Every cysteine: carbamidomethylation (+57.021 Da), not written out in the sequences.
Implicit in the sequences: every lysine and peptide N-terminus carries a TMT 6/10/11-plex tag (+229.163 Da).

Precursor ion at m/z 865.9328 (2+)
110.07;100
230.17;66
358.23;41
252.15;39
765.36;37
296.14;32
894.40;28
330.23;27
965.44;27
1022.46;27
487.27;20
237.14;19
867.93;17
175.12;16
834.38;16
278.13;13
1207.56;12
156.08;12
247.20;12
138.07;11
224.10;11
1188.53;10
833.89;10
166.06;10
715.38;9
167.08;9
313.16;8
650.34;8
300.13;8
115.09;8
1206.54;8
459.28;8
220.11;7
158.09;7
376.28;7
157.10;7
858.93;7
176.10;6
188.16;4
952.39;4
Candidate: QEYDEAGPSIVHR(cit)
Probability correct: 70%
Could also be: anything else - 30%
Measured neutral mass: 1729.851 Da
Fragment assignments: y(1)+ = 176.10; y(2)+ = 313.16; b(1)+ = 358.23; b(2)+ = 487.27; b(3)+ = 650.34; b(4)+ = 765.36; b(5)+ = 894.40; b(6)+ = 965.44; b(7)+ = 1022.46; b(9)+ = 1206.54; y(1)-H2O+ = 158.09; y(2)-NH3+ = 296.14; b(9)-H2O+ = 1188.53; a(1)+ = 330.23; a(2)+ = 459.28; internal VH = 237.14; immonium H = 110.07; whole tag = 230.17

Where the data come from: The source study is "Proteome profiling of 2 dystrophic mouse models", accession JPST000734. The sample originates from Mus musculus. Protease used: trypsin. Mass spectrometer Q Exactive, fragmentation HCD.